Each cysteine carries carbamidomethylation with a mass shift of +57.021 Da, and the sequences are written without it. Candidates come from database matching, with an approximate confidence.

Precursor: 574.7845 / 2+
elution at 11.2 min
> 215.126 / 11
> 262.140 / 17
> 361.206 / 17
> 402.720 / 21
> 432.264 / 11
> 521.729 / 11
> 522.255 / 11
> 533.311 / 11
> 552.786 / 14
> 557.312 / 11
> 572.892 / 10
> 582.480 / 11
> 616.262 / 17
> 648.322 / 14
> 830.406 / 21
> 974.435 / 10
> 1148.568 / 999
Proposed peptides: {"TQDRDTLSGR": "90%"}
PTMs: none; Molecular formula: C44H77N17O19; Matched intensity: 91%; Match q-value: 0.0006; Precursor neutral mass: 1147.554 Da
Matched peaks: y7++ at 402.720, y4+ at 432.264, y5+ at 533.311, b5+ at 616.262, y6+ at 648.322, b7+ at 830.406, b9+ at 974.435, prec+ at 1148.568

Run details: The peptides result from digestion with trypsin.